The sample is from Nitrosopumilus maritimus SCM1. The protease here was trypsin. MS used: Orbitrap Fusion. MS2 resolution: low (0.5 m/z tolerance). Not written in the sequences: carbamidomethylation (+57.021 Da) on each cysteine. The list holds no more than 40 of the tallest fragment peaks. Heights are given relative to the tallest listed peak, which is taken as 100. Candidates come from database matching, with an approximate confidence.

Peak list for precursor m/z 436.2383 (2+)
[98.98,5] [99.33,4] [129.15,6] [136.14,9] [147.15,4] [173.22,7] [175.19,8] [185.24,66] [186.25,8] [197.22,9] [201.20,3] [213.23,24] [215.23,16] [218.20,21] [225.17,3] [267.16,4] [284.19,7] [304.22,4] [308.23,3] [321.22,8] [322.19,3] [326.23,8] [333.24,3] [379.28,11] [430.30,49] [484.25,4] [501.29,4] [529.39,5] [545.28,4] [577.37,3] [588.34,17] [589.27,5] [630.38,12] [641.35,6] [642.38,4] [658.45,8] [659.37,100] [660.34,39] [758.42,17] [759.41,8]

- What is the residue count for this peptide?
  Its length is 7 residues.

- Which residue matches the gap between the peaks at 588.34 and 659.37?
  The gap comes to 71.03. The residue that fits is alanine (A), residue mass 71.04.

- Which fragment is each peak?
  m/z 136.14: imm. Y
m/z 175.19: y1
m/z 185.24: a2
m/z 213.23: b2
m/z 284.19: b3
m/z 321.22: y2-NH3 or y5-H2O 2+
m/z 484.25: y3-NH3
m/z 501.29: y3
m/z 588.34: y4
m/z 589.27: y4 13C
m/z 641.35: y5-H2O
m/z 659.37: y5
m/z 660.34: y5 13C
m/z 758.42: y6
m/z 759.41: y6 13C

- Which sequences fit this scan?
  LVASYYR - 0.99

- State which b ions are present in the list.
  b2 and b3.

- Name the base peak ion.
  m/z: 659.37 | Ion: y5 | Description: the last 5 residues (ASYYR), charge 1+